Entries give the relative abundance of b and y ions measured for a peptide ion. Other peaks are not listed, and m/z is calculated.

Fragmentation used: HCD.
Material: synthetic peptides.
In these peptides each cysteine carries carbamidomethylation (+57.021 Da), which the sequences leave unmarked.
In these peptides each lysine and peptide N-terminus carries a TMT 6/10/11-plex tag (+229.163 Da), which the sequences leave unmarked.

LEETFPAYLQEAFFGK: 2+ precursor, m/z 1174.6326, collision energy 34
343.2543	410	b1
376.2757	300	y1
433.2972	689	y2
472.2969	500	b2
580.3656	549	y3
601.3395	589	b3
702.3871	849	b4
727.4340	360	y4
750.4084	30	y11^2
798.4711	360	y5
823.9426	10	y12^2
849.4556	999	b5
927.5137	210	y6
946.5083	70	b6
1017.5454	260	b7
1055.5723	200	y7
1168.6564	210	y8
1180.6088	240	b8
1293.6929	150	b9
1331.7197	110	y9
1402.7568	60	y10
1421.7513	60	b10
1499.8096	420	y11
1550.7939	60	b11
1621.8311	30	b12
1646.8781	50	y12
1747.9257	30	y13
1768.8995	30	b13
1876.9683	20	y14

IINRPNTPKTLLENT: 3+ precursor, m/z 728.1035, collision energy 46
120.0655	100	y1
234.1084	80	y2
343.2543	999	b1
363.7448	100	b4^2
456.3383	450	b2
469.2927	50	b6^2
519.8165	40	b7^2
568.3429	30	b8^2
570.3813	220	b3
726.4824	50	b4
746.9719	30	b9^2
797.4957	30	b10^2
910.5798	20	b12^2
937.5781	30	b6
1038.6257	20	b7
1135.6785	30	b8
1144.6775	20	y8

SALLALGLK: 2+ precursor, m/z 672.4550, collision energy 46
317.2022	519	b1
330.2363	10	y4^2
376.2757	410	y1
388.2393	969	b2
489.3598	110	y2
501.3234	999	b3
546.3813	360	y3
614.4075	719	b4
659.4653	190	y4
685.4446	490	b5
730.5024	180	y5
798.5287	100	b6
843.5865	80	y6
855.5501	110	b7
956.6706	30	y7
968.6342	10	b8
1027.7076	10	y8